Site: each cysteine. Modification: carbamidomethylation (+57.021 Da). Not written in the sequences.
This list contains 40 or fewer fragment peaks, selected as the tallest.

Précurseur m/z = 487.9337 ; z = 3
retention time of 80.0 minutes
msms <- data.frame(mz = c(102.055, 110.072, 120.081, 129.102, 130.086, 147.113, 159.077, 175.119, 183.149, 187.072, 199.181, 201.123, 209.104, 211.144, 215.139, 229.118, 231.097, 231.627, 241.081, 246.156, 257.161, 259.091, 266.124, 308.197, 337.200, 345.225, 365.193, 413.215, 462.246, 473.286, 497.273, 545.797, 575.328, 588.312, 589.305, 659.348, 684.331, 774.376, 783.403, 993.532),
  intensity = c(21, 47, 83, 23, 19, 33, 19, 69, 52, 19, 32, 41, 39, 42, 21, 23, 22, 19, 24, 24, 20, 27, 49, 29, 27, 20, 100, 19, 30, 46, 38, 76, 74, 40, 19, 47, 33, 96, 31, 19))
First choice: AHGVPIIDADQVAR
Certainty: firm, 99%
Modified residues: none; Elemental formula: C63H104N20O20; Monoisotopic mass: 1460.7736 Da; Matched intensity: 61%; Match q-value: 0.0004; Neutral mass: 1460.779 Da
Fragment ions:
| m/z | ion |
|---|---|
| 110.072 | imm H |
| 159.077 | internal DA-CO |
| 175.119 | y(1) |
| 183.149 | internal PI-CO |
| 187.072 | internal DA |
| 201.123 | internal ID-CO |
| 209.104 | b(2) |
| 211.144 | internal PI |
| 229.118 | internal ID |
| 231.627 | b(5) 2+ |
| 246.156 | y(2) |
| 266.124 | b(3) |
| 337.200 | a(4) |
| 345.225 | y(3) |
| 365.193 | b(4) |
| 462.246 | b(5) |
| 473.286 | y(4) |
| 575.328 | b(6) |
| 588.312 | y(5) |
| 659.348 | y(6) |
| 774.376 | y(7) |
Apparently also in the isolation window: EEIPPLVAEAHEK/3 at m/z 487.93, with y(1) 147.113, b(2) 259.091, y(3) 413.215, y(6) 684.331, y(7) 783.403, y(9) 993.532

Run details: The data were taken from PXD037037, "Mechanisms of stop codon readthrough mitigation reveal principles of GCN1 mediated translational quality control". The study's record names Caenorhabditis elegans and Homo sapiens. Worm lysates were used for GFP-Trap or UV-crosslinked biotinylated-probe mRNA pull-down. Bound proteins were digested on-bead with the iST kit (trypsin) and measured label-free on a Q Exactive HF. Digest: trypsin. The spectra come from Q Exactive HF, and fragmentation was by HCD.